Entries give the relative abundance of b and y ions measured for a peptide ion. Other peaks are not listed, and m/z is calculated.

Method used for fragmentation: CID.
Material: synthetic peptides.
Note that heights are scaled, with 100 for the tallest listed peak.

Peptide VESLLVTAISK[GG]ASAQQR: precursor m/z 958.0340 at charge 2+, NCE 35
303.178 8 y2
316.150 2 b3
429.234 3 b4
431.236 23 y3
495.260 2 y8^2
502.273 35 y4
542.318 11 b5
551.802 1 y9^2
587.320 1 y10^2
589.305 69 y5
628.366 2 b11^2
637.844 3 y11^2
641.387 8 b6
660.342 69 y6
663.885 2 b12^2
687.378 7 y12^2
707.401 2 b13^2
742.435 5 b7
743.920 8 y13^2
800.462 6 y14^2
806.949 2 b15^2
813.472 23 b8
843.979 11 y15^2
870.978 4 b16^2
902.480 44 y7
908.500 21 y16^2
926.556 35 b9
989.512 100 y8
1013.588 10 b10
1102.596 53 y9
1173.633 42 y10
1255.726 13 b11
1274.681 76 y11
1326.763 20 b12
1373.750 25 y12
1413.795 12 b13
1484.832 17 b14
1486.834 7 y13
1612.891 7 b15
1740.949 7 b16

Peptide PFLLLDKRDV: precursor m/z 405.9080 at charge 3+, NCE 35
233.113 3 y2
245.128 9 b2
259.158 26 y4^2
316.672 5 y5^2
358.213 9 b3
373.214 100 y6^2
389.214 6 y3
429.756 10 y7^2
471.297 7 b4
486.298 72 y8^2
492.305 1 b8^2
517.309 6 y4
549.819 7 b9^2
559.832 61 y9^2
584.381 3 b5
632.336 7 y5
699.408 9 b6
745.420 3 y6

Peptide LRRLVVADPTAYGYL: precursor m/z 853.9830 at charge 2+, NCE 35
404.779 3 b7^2
426.294 1 b3
462.293 8 b8^2
515.250 2 y4
586.287 2 y5
678.393 1 b12^2
706.904 2 b13^2
784.388 86 y7
788.436 5 b14^2
797.441 9 y14^2
808.552 2 b7
923.578 100 b8

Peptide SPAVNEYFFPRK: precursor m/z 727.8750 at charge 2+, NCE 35
256.129 22 b3
303.214 2 y2
355.198 13 b4
400.267 37 y3
429.237 1 y6^2
469.241 5 b5
493.758 2 y7^2
547.335 49 y4
550.780 9 y8^2
598.283 15 b6
600.314 16 y9^2
635.833 40 y10^2
654.822 11 b11^2
684.359 27 y11^2
694.404 39 y5
761.346 6 b7
857.467 54 y6
908.415 12 b8
986.509 31 y7
1055.483 16 b9
1100.552 100 y8
1199.621 20 y9
1270.658 13 y10
1308.637 5 b11

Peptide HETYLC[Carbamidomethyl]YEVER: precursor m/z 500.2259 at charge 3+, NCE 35
175.119 5 y1
266.640 2 y4^2
267.109 2 b2
304.162 10 y2
322.656 20 b5^2
348.172 31 y5^2
368.156 1 b3
403.230 100 y3
428.187 28 y6^2
484.203 36 b7^2
531.220 15 b4
532.273 40 y4
548.724 28 b8^2
598.258 14 b9^2
644.304 34 b5
662.779 8 b10^2
695.336 69 y5
804.334 25 b6
855.367 9 y6
967.398 4 b7
968.451 3 y7
1096.440 3 b8

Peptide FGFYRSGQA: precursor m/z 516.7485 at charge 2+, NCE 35
205.097 25 b2
218.114 5 y2
275.135 3 y3
336.169 2 b5^2
352.166 36 b3
362.167 20 y4
379.685 3 b6^2
408.195 5 b7^2
414.704 76 y7^2
443.214 43 y8^2
472.225 95 b8^2
671.330 48 b5
681.331 100 y6
758.362 11 b6
815.383 15 b7
828.400 50 y7
885.421 24 y8
943.442 2 b8

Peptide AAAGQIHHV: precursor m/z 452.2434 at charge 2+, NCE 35
143.081 4 b2
214.119 4 b3
255.145 7 y2
271.140 2 b4
317.177 2 y5^2
345.688 12 y6^2
381.206 100 y7^2
392.204 16 y3
393.704 11 b8^2
399.199 6 b5
416.725 26 y8^2
505.288 14 y4
512.283 5 b6
633.347 5 y5
649.342 7 b7
690.368 18 y6
761.405 21 y7
786.401 2 b8

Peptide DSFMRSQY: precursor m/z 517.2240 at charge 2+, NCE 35
182.081 25 y1
203.066 6 b2
310.140 3 y2
319.142 2 b5^2
350.135 11 b3
362.658 3 b6^2
397.172 13 y3
416.195 52 y6^2
426.687 22 b7^2
459.711 13 y7^2
481.175 10 b4
553.273 24 y4
637.276 21 b5
684.313 100 y5
724.308 9 b6
831.382 20 y6
852.367 61 b7

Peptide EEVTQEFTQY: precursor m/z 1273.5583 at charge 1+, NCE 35
411.187 1 y3
459.209 2 b4
558.256 3 y4
587.267 11 b5
687.298 10 y5
716.310 26 b6
815.357 10 y6
863.378 45 b7
916.405 15 y7
964.426 36 b8
1015.473 6 y8
1092.484 100 b9

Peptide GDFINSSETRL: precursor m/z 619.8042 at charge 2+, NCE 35
288.203 10 y2
320.124 25 b3
389.251 22 y3
433.208 26 b4
460.246 4 y8^2
518.293 19 y4
533.780 25 y9^2
547.251 19 b5
554.257 66 b10^2
591.293 11 y10^2
605.325 21 y5
634.283 8 b6
692.357 44 y6
721.315 6 b7
806.400 100 y7
850.358 11 b8
919.484 17 y8
951.405 7 b9
1066.553 1 y9
1107.506 6 b10

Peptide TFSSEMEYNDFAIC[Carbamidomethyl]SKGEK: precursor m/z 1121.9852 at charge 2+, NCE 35
333.177 9 y3
336.155 2 b3
461.272 4 y4
520.266 2 y9^2
548.304 16 y5
552.230 2 b5
577.779 3 y10^2
634.801 5 y11^2
683.271 1 b6
708.334 70 y6
716.332 4 y12^2
780.854 5 y13^2
812.313 12 b7
821.419 53 y7
846.374 11 y14^2
892.456 50 y8
910.895 5 y15^2
954.411 25 y16^2
955.900 6 b16^2
975.376 13 b8
984.411 3 b17^2
997.927 70 y17^2
1039.524 100 y9
1048.932 8 b18^2
1071.461 10 y18^2
1089.419 16 b9
1154.551 30 y10
1204.446 30 b10
1268.594 52 y11
1351.515 5 b11
1422.552 9 b12
1431.657 70 y12
1535.636 12 b13
1560.700 46 y13
1691.740 22 y14
1695.667 3 b14
1782.699 1 b15
1820.783 4 y15
1907.815 2 y16
1910.794 2 b16
1967.815 1 b17
1994.847 4 y17

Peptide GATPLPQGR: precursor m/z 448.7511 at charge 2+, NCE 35
230.114 4 b3
334.198 12 y6^2
384.722 6 y7^2
440.250 100 b5
457.252 4 y4
667.389 9 y6

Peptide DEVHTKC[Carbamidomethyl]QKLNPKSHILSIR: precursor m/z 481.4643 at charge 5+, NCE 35
175.119 5 y1
237.454 5 b6^3
245.077 32 b2
288.203 5 y2
301.205 10 y5^2
344.145 2 b3
350.885 7 y9^3
369.735 5 y6^2
375.235 95 y3
376.182 20 b9^3
413.251 20 y7^2
426.594 5 y11^3
435.692 5 b7^2
451.891 24 b11^3
469.293 10 y12^3
488.319 59 y4
499.722 5 b8^2
511.979 54 y13^3
525.825 15 y9^2
526.940 5 b13^3
555.951 7 b14^3
563.769 12 b9^2
565.323 32 y14^3
582.252 7 b5
601.403 68 y5
608.021 5 y15^3
620.311 5 b10^2
639.388 100 y11^2
641.703 10 y16^3
677.333 12 b11^2
710.347 2 b6
825.494 2 y7

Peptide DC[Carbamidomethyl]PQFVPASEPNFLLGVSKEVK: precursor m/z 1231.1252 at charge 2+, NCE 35
373.118 2 b3
501.176 2 b4
590.351 3 y5
648.245 8 b5
689.419 1 y6
730.411 3 y13^2
746.441 5 y7
747.313 15 b6
857.972 4 y16^2
859.525 3 y8
907.507 4 y17^2
915.403 2 b8
972.609 3 y9
1093.596 27 y20^2
1108.538 1 b20^2
1131.478 4 b10
1158.073 2 b21^2
1173.612 43 y21^2
1330.773 18 y12
1459.816 3 y13
1546.848 3 y14
1602.726 1 b14
1617.885 2 y15
1714.937 100 y16
1715.810 65 b15
1814.006 6 y17
1871.900 2 b17
1961.074 2 y18